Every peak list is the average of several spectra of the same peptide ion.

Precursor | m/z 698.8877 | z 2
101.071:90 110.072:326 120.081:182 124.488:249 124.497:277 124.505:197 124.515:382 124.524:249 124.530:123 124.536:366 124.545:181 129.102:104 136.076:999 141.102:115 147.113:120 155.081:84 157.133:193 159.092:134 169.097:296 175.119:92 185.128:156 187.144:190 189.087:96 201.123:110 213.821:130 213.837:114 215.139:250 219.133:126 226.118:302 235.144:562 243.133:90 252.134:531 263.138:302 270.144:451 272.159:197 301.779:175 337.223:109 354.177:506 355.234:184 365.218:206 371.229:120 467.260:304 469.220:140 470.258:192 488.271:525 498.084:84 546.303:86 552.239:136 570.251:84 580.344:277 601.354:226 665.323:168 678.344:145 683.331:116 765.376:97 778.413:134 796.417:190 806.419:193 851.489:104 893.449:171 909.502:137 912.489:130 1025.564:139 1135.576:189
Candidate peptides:
1. SEPQQIIIPATLS, fairly high, 90%
Molecular formula: C62H105N15O21
Calculated monoisotopic mass: 1395.7609 Da
Bond coverage: 5 of 12
Fragment matches: {"101.071": "Q immonium", "189.087": "a2", "201.123": "y2-H2O", "219.133": "y2", "470.258": "y5-H2O", "488.271": "y5", "552.239": "b5-H2O", "570.251": "b5", "601.354": "y6", "665.323": "b6-H2O", "683.331": "b6", "778.413": "b7-H2O", "796.417": "b7", "909.502": "b8"}

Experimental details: The sample was taken from Escherichia coli. The spectra were recorded with HCD fragmentation.